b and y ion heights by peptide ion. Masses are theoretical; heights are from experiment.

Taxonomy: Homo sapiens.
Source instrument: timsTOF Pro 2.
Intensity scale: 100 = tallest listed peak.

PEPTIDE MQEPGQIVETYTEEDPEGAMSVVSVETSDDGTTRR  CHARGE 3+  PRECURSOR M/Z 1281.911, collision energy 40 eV
590.337 = 100 (y5)
671.282 = 60 (b6)
784.366 = 92 (b7)
1012.477 = 63 (b9)
1047.492 = 83 (y20^2)
1169.527 = 37 (y22^2)
1284.572 = 53 (y24^2)

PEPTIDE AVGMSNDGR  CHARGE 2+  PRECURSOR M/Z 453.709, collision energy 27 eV
232.140 = 23 (y2)
347.167 = 19 (y3)
359.175 = 18 (b4)
461.210 = 19 (y4)
548.242 = 33 (y5)
679.283 = 33 (y6)
736.304 = 100 (y7)
835.373 = 21 (y8)

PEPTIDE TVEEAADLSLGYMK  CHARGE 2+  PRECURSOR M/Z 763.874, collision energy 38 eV
278.153 = 22 (y2)
330.166 = 28 (b3)
441.217 = 20 (y3)
459.209 = 95 (b4)
498.238 = 100 (y4)
530.246 = 47 (b5)
601.283 = 18 (b6)
611.322 = 32 (y5)
698.354 = 96 (y6)
716.310 = 17 (b7)
811.438 = 28 (y7)
829.394 = 45 (b8)
916.426 = 7 (b9)
926.465 = 46 (y8)
997.502 = 86 (y9)
1068.539 = 71 (y10)
1086.531 = 28 (b11)
1197.582 = 11 (y11)
1249.595 = 18 (b12)
1326.625 = 35 (y12)

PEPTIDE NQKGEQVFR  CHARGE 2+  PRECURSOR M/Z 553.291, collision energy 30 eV
243.109 = 22 (b2)
322.187 = 20 (y2)
371.204 = 13 (b3)
421.256 = 23 (y3)
549.314 = 26 (y4)
557.268 = 15 (b5)
678.357 = 31 (y5)
735.378 = 100 (y6)
863.473 = 24 (y7)
931.463 = 31 (b8)
991.532 = 22 (y8)

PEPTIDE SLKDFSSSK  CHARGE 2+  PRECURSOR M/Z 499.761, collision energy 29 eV
201.123 = 15 (b2)
234.145 = 14 (y2)
321.177 = 31 (y3)
408.209 = 10 (y4)
444.245 = 18 (b4)
555.277 = 77 (y5)
591.314 = 9 (b5)
670.304 = 81 (y6)
678.346 = 30 (b6)
765.378 = 28 (b7)
798.399 = 100 (y7)
852.410 = 21 (b8)

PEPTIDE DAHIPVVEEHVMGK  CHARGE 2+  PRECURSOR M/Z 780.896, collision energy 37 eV
324.130 = 90 (b3)
335.175 = 24 (y3)
434.243 = 33 (y4)
437.214 = 93 (b4)
571.302 = 20 (y5)
700.345 = 5 (y6)
732.404 = 28 (b7)
829.387 = 11 (y7)
861.446 = 27 (b8)
928.456 = 13 (y8)
990.489 = 15 (b9)
1027.524 = 12 (y9)
1124.577 = 100 (y10)
1127.548 = 12 (b10)
1226.616 = 27 (b11)
1237.661 = 16 (y11)

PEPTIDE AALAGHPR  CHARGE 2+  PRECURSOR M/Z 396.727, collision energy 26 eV
256.166 = 3 (b3)
272.172 = 6 (y2)
327.203 = 3 (b4)
384.224 = 1 (b5)
409.231 = 5 (y3)
466.252 = 44 (y4)
521.283 = 3 (b6)
537.289 = 100 (y5)
618.336 = 3 (b7)
650.373 = 57 (y6)
721.410 = 7 (y7)

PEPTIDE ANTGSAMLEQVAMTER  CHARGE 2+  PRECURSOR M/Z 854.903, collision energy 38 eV
287.135 = 6 (b3)
304.162 = 19 (y2)
344.156 = 16 (b4)
405.209 = 52 (y3)
431.188 = 11 (b5)
502.226 = 16 (b6)
536.250 = 42 (y4)
607.287 = 77 (y5)
633.266 = 26 (b7)
706.355 = 47 (y6)
746.350 = 47 (b8)
834.414 = 34 (y7)
875.393 = 42 (b9)
963.456 = 100 (y8)
1003.451 = 3 (b10)
1076.541 = 71 (y9)
1102.520 = 18 (b11)
1173.557 = 21 (b12)
1207.581 = 26 (y10)
1278.618 = 11 (y11)
1304.597 = 12 (b13)
1365.650 = 6 (y12)
1405.645 = 7 (b14)
1422.672 = 29 (y13)
1523.719 = 3 (y14)
1534.688 = 6 (b15)

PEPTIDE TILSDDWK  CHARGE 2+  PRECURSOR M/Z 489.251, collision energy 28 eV
328.223 = 5 (b3)
333.192 = 10 (y2)
448.219 = 5 (y3)
563.246 = 12 (y4)
645.309 = 4 (b6)
650.278 = 46 (y5)
763.362 = 100 (y6)
876.446 = 6 (y7)

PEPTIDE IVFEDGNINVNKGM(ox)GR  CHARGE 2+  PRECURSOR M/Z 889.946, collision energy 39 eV
436.197 = 60 (y4)
604.298 = 48 (b5)
678.335 = 41 (y6)
888.446 = 15 (b8)
891.447 = 100 (y8)
1004.531 = 16 (y9)
1118.573 = 38 (y10)
1566.733 = 36 (y14)

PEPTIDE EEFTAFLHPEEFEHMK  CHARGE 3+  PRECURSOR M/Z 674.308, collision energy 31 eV
259.092 = 31 (b2)
406.161 = 10 (b3)
415.212 = 39 (y3)
507.209 = 23 (b4)
523.734 = 21 (y8^2)
592.264 = 32 (y9^2)
648.806 = 28 (y10^2)
722.340 = 100 (y11^2)
757.858 = 64 (y12^2)
808.382 = 70 (y13^2)
820.366 = 18 (y6)
881.917 = 54 (y14^2)
946.438 = 20 (y15^2)
949.408 = 9 (y7)
975.457 = 17 (b8)
1046.461 = 18 (y8)
1183.520 = 12 (y9)
1201.552 = 4 (b10)

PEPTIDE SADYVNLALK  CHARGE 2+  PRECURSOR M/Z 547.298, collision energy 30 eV
260.197 = 36 (y2)
274.103 = 19 (b3)
331.234 = 40 (y3)
437.167 = 26 (b4)
444.318 = 23 (y4)
536.235 = 18 (b5)
558.361 = 100 (y5)
650.278 = 22 (b6)
657.429 = 89 (y6)
820.493 = 73 (y7)
834.399 = 10 (b8)
935.520 = 56 (y8)
1006.557 = 9 (y9)